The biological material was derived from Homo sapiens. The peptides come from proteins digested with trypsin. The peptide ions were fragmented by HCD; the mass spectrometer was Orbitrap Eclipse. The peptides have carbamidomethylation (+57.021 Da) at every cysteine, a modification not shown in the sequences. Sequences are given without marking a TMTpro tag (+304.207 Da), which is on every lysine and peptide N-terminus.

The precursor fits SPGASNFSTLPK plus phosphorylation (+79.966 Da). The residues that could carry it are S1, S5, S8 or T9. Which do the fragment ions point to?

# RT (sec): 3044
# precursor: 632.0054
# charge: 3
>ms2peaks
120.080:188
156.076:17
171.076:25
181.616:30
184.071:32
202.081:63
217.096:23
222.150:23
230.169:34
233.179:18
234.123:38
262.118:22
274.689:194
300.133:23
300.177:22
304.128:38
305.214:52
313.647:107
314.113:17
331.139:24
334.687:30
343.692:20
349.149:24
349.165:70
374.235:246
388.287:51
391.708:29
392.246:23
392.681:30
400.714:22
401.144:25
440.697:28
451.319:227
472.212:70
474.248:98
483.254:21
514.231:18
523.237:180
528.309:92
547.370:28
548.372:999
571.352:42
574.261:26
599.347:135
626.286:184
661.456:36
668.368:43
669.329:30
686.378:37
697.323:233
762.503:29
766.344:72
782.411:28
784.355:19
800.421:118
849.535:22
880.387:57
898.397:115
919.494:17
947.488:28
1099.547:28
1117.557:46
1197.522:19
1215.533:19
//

On the basis of b1 at 472.212, b3 at 626.286 and b4 at 697.323, the site that fits is S1, not S5. Ion evidence (b3 at 626.286, b4 at 697.323 and b6 at 898.397) fits S1, not S8. b3 at 626.286, b4 at 697.323 and b6 at 898.397 can be matched with the modification on S1, but not with it on T9. Assigned site S1: S(ph)PGASNFSTLPK.

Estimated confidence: 0.99
Peak labels:
120.080 F immonium
184.071 internal-SN-H2O
202.081 internal-SN
234.123 internal-NF-CO
262.118 internal-NF
274.689 y2^2+
305.214 whole tag
331.139 internal-SNF-H2O
349.149 internal-SNF
451.319 y1
472.212 b1
528.309 b3-H3PO4
548.372 y2
574.261 internal-PGASNF
599.347 y8^2+
626.286 b3
661.456 y3
669.329 a4
686.378 b5-H3PO4
697.323 b4
762.503 y4
766.344 b5-H2O
784.355 b5
800.421 b6-H3PO4
849.535 y5
880.387 b6-H2O
898.397 b6
947.488 b7-H3PO4
1215.533 b9-H2O